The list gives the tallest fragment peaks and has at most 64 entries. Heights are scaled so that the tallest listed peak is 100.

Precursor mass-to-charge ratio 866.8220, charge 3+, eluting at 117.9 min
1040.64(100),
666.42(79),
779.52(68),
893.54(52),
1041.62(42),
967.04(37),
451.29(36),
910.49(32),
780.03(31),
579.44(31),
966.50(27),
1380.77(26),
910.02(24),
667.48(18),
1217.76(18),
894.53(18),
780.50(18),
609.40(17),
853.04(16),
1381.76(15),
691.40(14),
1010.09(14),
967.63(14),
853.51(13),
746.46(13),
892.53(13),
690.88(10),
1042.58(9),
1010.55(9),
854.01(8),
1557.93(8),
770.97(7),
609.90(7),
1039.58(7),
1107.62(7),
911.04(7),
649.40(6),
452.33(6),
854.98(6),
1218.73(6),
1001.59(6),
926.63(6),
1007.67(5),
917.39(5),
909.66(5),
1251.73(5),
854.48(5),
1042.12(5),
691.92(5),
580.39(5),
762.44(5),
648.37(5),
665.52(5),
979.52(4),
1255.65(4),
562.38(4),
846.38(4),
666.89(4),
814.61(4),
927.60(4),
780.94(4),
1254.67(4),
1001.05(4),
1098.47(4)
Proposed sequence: [TMTpro]-VVDGAFFPNEPLDLLSQK[TMTpro] at M+1
Confidence in the match: 0.85
Modified residues: a TMTpro tag on the N-terminus and a TMTpro tag on K18
Chemical formula: C108[13C]14H191N23[15N]4O34
Order not shown by the fragments: V1-A5, P8-N9, P11-L12
Fragment matches:
1040.64(100) <b7>,
666.42(79) <y3>,
779.52(68) <y4>,
893.54(52) <b6>,
1041.62(42) <b7 M+1>,
967.04(37) <unknown>,
451.29(36) <y1>,
910.49(32) <unknown>,
780.03(31) <unknown>,
579.44(31) <y2>,
966.50(27) <b15++>,
1380.77(26) <b10>,
910.02(24) <b14++>,
667.48(18) <unknown>,
1217.76(18) <y8>,
894.53(18) <b6 M+1>,
780.50(18) <unknown>,
609.40(17) <y8++>,
853.04(16) <y12++>,
1381.76(15) <b10 M+1>,
691.40(14) <unknown>,
1010.09(14) <b16++>,
967.63(14) <unknown>,
853.51(13) <unknown>,
746.46(13) <b5>,
892.53(13) <y5>,
690.88(10) <b10++>,
1042.58(9) <unknown>,
1010.55(9) <unknown>,
854.01(8) <unknown>,
1557.93(8) <y11>,
770.97(7) <unknown>,
609.90(7) <unknown>,
1039.58(7) <unknown>,
1107.62(7) <unknown>,
911.04(7) <unknown>,
649.40(6) <y3-NH3>,
452.33(6) <y1 M+1>,
854.98(6) <unknown>,
1218.73(6) <y8 M+1>,
1001.59(6) <unknown>,
926.63(6) <y13++>,
1007.67(5) <y6>,
917.39(5) <unknown>,
909.66(5) <unknown>,
1251.73(5) <b9>,
854.48(5) <unknown>,
1042.12(5) <unknown>,
691.92(5) <unknown>,
580.39(5) <y2 M+1>,
762.44(5) <y4-NH3>,
648.37(5) <y3-H2O>,
665.52(5) <unknown>,
979.52(4) <unknown>,
1255.65(4) <unknown>,
562.38(4) <y2-NH3>,
846.38(4) <unknown>,
666.89(4) <unknown>,
814.61(4) <unknown>,
927.60(4) <unknown>,
780.94(4) <unknown>,
1254.67(4) <unknown>,
1001.05(4) <b16-H2O++>,
1098.47(4) <unknown>

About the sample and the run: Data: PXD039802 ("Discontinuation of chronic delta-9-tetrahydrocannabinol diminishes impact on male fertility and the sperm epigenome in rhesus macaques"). The specimen is from Macaca mulatta. Sample conditions: run type: fraction series; material: seminal fluid; mixed conditions: pre-THC, moderate THC, heavy THC and post-discontinuation samples plus pooled reference. The enzyme used for digestion was trypsin. Spectra were acquired on Orbitrap Fusion. Expect fragment mass errors of up to 0.5 m/z.